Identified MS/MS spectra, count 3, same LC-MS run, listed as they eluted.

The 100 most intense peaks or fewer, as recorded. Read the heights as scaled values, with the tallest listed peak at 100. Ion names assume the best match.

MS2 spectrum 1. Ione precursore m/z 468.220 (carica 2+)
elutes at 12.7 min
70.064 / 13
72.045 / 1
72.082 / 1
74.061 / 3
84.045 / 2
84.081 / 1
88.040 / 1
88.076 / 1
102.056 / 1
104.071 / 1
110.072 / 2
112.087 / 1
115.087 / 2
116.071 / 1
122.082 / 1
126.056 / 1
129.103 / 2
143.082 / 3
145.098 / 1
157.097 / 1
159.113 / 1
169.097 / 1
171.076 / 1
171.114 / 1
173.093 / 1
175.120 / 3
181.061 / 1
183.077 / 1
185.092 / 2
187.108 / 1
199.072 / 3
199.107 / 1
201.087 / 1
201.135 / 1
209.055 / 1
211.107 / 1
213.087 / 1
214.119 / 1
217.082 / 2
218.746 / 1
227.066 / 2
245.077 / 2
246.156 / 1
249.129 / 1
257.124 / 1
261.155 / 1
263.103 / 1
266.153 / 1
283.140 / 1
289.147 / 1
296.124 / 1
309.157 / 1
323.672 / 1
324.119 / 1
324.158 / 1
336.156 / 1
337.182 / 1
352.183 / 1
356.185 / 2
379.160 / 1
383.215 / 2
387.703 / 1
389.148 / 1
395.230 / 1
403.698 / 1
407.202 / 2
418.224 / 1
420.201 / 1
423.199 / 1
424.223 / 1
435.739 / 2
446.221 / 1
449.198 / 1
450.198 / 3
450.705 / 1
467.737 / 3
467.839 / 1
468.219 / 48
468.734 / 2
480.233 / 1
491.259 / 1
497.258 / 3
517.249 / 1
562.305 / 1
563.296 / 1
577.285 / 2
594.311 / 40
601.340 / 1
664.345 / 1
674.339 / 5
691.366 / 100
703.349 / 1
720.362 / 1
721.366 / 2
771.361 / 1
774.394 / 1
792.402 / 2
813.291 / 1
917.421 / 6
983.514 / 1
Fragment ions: 691.366 (y6+) | 468.219 (precursor++) | 594.311 (y5+) | 70.064 (P immonium) | 674.339 (y6-NH3+) | 497.258 (y4+) | 175.120 (y1+) | 245.077 (b2+) | 227.066 (b2-H2O+) | 383.215 (y3+) | 110.072 (H immonium) | 217.082 (a2+) | 185.092 (int DP-CO) | 84.045 (E-H2O immonium) | 577.285 (y5-NH3+) | 102.056 (a1+) | 246.156 (y2+) | 309.157 (int PPN) | 324.119 (b3-H2O+) | 517.249 (int PPNHA) | 480.233 (y4-NH3+) | 213.087 (int DP) | 88.040 (D immonium) | 289.147 (y5-NH3++) | 403.698 (y7++) | 420.201 (int PNHA) | 112.087 (R-NH3 immonium)
Top candidate: EDPPNHAR (confidence 99%)
Protein: DNA (cytosine-5)-methyltransferase 1 (DNMT1, P26358)

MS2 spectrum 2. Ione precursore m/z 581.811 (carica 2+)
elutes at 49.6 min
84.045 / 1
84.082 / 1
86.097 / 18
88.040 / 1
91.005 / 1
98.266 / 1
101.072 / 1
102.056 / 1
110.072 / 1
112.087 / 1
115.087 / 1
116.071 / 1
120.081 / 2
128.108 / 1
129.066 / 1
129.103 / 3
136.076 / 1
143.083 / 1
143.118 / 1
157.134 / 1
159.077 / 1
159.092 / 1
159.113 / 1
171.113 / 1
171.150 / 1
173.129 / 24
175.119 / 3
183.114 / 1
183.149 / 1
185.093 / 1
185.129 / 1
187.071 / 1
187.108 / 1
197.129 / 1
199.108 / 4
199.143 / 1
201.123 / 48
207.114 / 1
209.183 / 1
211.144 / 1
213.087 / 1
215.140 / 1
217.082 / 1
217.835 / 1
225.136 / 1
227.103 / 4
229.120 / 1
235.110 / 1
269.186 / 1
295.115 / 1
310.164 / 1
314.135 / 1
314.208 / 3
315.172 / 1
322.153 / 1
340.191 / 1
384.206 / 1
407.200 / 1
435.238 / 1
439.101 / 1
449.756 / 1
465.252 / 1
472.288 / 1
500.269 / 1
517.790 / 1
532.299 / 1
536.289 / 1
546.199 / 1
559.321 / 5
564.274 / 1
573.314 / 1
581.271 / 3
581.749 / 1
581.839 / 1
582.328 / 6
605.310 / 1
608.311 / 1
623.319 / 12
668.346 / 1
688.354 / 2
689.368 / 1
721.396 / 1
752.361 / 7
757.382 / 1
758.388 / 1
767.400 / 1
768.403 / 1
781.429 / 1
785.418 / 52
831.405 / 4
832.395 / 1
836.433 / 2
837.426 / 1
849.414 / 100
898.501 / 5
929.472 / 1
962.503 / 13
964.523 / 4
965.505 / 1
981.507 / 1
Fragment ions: 849.414 (y7+) | 785.418 (y7-CH4SO+) | 201.123 (b2+) | 173.129 (a2+) | 86.097 (L/I immonium) | 962.503 (y8+) | 623.319 (y5+) | 752.361 (y6+) | 898.501 (y8-CH4SO+) | 559.321 (y5-CH4SO+) | 227.103 (int PE) | 831.405 (y7-H2O+) | 199.108 (int PE-CO) | 314.208 (b3+) | 175.119 (y1+) | 536.289 (y4+) | 314.135 (int PES) | 183.149 (int IP-CO) | 832.395 (y7-NH3+) | 211.144 (int IP) | 84.045 (E-H2O immonium) | 215.140 (int TI) | 102.056 (E immonium) | 112.087 (R-NH3 immonium) | 435.238 (y3+) | 605.310 (y5-H2O+) | 197.129 (int TI-H2O) | 217.082 (int ES) | 472.288 (y4-CH4SO+) | 183.114 (b2-H2O+) | 322.153 (y2+)
Top candidate: TVIPESTIM(+15.99)R (confidence 99%)
Protein: A-kinase anchor protein 9 (AKAP9, Q99996)

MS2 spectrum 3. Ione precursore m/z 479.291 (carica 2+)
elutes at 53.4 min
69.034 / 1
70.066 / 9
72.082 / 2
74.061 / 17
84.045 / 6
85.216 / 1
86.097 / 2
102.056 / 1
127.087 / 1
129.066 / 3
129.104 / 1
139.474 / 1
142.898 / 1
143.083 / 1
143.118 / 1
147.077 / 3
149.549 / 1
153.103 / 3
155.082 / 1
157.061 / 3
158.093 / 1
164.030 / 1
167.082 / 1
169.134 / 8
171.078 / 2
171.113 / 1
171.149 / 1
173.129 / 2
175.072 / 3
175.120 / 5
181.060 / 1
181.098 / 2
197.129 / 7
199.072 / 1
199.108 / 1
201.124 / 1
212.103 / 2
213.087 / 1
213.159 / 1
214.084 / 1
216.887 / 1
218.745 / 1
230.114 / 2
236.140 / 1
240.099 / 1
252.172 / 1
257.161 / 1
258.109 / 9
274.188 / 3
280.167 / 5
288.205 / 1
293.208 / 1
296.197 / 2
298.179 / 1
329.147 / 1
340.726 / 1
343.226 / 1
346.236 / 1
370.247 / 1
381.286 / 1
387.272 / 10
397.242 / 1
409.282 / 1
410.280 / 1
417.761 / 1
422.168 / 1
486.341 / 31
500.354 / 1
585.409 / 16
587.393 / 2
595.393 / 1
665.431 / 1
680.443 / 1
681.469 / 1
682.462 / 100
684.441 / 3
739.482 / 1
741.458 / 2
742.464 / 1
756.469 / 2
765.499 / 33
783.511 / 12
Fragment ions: 682.462 (y6+) | 765.499 (y7-H2O+) | 486.341 (y4+) | 74.061 (T immonium) | 585.409 (y5+) | 783.511 (y7+) | 387.272 (y3+) | 258.109 (b3-H2O+) | 70.066 (P immonium) | 169.134 (int PV-CO) | 197.129 (int PV) | 175.120 (y1+) | 280.167 (int TPV-H2O) | 147.077 (a2+) | 175.072 (b2+) | 157.061 (b2-H2O+) | 274.188 (y2+) | 181.098 (int TP-H2O) | 72.082 (V immonium) | 296.197 (int PVV) | 86.097 (L/I immonium) | 409.282 (int PVVL) | 171.113 (int TP-CO) | 199.108 (int TP) | 665.431 (y6-NH3+) | 370.247 (y3-NH3+) | 158.093 (y1-NH3+) | 213.159 (int VL) | 257.161 (y2-NH3+) | 298.179 (int TPV) | 397.242 (int TPVV) | 293.208 (y5++)
Top candidate: SSTPVVLVR (confidence 99%)
Protein: Transmembrane protein 11, mitochondrial (TMEM11, P17152)

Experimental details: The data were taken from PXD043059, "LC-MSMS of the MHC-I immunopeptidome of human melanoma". Sample species: Homo sapiens. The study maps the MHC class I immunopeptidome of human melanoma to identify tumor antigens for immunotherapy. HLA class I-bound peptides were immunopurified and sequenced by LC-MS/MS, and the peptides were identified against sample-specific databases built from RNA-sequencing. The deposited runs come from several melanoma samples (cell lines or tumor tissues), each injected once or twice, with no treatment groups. Experimental condition: extract: MHC class I immunoprecipitated peptides. A protease was not used on the sample before the peptides were measured. Which instrument? orbitrap.